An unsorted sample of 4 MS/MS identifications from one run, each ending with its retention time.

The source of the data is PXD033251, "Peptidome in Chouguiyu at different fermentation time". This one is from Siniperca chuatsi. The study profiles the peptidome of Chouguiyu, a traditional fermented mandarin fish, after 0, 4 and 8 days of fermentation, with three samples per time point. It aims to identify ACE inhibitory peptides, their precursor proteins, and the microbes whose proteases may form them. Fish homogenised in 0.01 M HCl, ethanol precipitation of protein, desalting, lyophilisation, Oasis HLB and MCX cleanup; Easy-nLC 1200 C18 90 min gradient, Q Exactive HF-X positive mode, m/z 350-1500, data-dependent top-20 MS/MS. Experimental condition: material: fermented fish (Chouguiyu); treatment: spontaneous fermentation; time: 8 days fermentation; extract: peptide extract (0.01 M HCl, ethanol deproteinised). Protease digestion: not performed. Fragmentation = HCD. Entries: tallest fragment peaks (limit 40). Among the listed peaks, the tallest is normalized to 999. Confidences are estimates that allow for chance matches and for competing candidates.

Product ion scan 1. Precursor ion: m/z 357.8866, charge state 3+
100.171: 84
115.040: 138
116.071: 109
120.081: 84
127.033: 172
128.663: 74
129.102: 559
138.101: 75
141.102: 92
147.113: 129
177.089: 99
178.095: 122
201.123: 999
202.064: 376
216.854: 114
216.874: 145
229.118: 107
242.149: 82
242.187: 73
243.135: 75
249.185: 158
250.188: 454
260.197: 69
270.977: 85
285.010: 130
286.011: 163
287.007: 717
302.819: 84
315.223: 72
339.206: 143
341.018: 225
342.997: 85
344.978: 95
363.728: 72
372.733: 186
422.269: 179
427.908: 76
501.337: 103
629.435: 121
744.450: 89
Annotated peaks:
ion	m/z
y1	147.11
y2	260.20
y4	501.34
y5	629.44
y5++	315.22
y6++	372.73
y7++	422.27
b2	229.12
y1-H2O	129.10
y2-H2O	242.19
y6-H2O++	363.73
a2	201.12
Leading candidate: DLVDKLQLK
Match confidence: confident
Elution time: 39.0 minutes

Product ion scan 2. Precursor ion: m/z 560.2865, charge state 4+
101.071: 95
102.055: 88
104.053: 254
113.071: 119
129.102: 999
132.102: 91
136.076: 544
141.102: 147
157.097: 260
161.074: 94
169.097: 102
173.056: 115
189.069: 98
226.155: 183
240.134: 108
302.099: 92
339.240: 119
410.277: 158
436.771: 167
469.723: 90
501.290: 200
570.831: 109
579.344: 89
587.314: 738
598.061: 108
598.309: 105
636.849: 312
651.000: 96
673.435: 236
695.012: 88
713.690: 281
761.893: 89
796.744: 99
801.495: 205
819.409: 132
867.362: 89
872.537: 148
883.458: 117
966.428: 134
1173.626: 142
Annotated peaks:
ion	m/z
y1	132.10
y6	673.44
y7	801.50
y8	872.54
y8++	436.77
y9++	501.29
y11	1173.63
y11++	587.31
y12++	636.85
y14++	761.89
y15++	819.41
y16++	883.46
y18+++	651.00
y20+++	713.69
b2	157.10
b9	966.43
a2	129.10
int(GM-CO)	161.07
int(GD)	173.06
int(GM)	189.07
int(GDE)	302.10
imm(Q)	101.07
imm(E)	102.06
imm(M)	104.05
imm(Y)	136.08
Leading candidate: VGMGQKDSYVGDEAQSKRGIL
Match confidence: confident
Elution time: 32.6 minutes

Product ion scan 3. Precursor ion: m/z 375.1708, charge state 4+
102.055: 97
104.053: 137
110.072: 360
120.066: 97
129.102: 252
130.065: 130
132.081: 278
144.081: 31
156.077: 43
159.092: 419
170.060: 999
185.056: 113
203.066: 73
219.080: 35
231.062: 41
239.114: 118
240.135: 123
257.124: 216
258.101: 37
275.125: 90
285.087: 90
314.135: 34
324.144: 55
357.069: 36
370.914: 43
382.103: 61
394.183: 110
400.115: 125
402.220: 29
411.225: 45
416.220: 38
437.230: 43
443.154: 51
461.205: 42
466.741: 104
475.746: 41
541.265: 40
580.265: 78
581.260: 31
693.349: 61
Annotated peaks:
ion	m/z
y1	120.07
y2	257.12
y3	394.18
y4	580.27
y5	693.35
y6++	411.23
y7++	475.75
y8++	541.27
y1-H2O	102.06
y2-H2O	239.11
y6-H2O++	402.22
y7-H2O++	466.74
precursor-NH3++++	370.91
int(DD-CO)	203.07
int(DD)	231.06
int(HH)	275.13
int(WH)	324.14
int(IWH)	437.23
int(WHH)	461.21
imm(M)	104.05
imm(H)	110.07
imm(W)	159.09
Leading candidate: WDDMEKIWHHT
Match confidence: confident
Elution time: 43.0 minutes

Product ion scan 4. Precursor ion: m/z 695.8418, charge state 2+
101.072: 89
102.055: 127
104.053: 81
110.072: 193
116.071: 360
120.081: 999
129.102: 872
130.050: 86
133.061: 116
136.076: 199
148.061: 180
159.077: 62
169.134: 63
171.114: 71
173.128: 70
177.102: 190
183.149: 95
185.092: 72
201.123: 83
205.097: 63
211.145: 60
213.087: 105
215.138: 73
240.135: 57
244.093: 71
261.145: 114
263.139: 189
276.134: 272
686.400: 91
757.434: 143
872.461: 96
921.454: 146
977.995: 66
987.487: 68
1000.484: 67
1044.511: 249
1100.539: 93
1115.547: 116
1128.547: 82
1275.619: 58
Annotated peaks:
ion	m/z
y1	116.07
y2	263.14
y6	686.40
y7	757.43
y8	872.46
y9	987.49
y10	1044.51
y11	1115.55
b3	276.13
b12	1128.55
b13	1275.62
a2	101.07
int(AV)	171.11
int(GF-CO)	177.10
int(GF)	205.10
int(AGD)	244.09
imm(F)	120.08
Leading candidate: AGFAGDDAPRAVFP
Match confidence: confident
Elution time: 50.4 minutes